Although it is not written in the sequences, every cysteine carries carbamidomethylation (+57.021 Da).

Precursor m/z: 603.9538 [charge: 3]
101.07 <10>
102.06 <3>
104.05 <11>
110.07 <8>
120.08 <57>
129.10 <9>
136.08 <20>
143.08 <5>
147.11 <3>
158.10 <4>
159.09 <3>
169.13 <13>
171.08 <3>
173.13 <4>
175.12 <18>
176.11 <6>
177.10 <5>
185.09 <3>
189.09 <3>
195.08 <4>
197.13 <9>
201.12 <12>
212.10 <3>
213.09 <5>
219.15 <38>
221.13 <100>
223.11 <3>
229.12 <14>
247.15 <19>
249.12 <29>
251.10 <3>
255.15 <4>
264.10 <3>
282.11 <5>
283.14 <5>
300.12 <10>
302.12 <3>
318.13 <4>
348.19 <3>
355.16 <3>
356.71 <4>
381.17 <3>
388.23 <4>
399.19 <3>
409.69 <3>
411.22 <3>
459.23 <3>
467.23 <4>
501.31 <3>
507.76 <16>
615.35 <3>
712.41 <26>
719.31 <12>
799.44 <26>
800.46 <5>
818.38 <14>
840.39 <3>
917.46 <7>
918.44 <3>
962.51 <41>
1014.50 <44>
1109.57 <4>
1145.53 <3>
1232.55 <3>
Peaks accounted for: [(175.12, "y1 +R"), (467.23, "y3 +YE"), (719.31, "y5 +DH"), (818.38, "y6 +V"), (409.69, "y6++"), (917.46, "y7 +V"), (459.23, "y7++"), (1014.50, "y8 +P"), (507.76, "y8++"), (249.12, "b2 +TF"), (348.19, "b3 +V"), (158.10, "y1-NH3"), (221.13, "a2"), (169.13, "int. PV-CO"), (171.08, "int. TS-H2O"), (189.09, "int. TS"), (197.13, "int. PV"), (201.12, "int. VE-CO"), (219.15, "int. FV-CO"), (229.12, "int. VE"), (247.15, "int. FV"), (300.12, "int. ETS-H2O"), (318.13, "int. ETS"), (411.22, "int. PVVD"), (102.06, "Imm-E"), (104.05, "Imm-M"), (110.07, "Imm-H"), (120.08, "Imm-F"), (136.08, "Imm-Y")]
Rank 1: TFVETSMPVVDHYER
Match confidence: 99%
Competing matches: none close
Theoretical neutral mass: 1808.8403 Da
Explained intensity: 69%
Cleavages seen: 8 of 14
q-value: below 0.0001
Protein match: Uridylate kinase (NCU02812, Q7SEK2)
Taxon: Neurospora crassa
Order taken from the database: T1-F2, E4-M7, D11-H12, Y13-E14

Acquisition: The sample derives from Neurospora crassa. Sample conditions: strain: FGSC 2489; genotype: wild type; medium: Vogel's salts, pre-grown on 2% sucrose; treatment: D-galacturonic acid + L-rhamnose; dose: 1 mM each; time: 2 minute. The protease here was trypsin. Run on Q Exactive.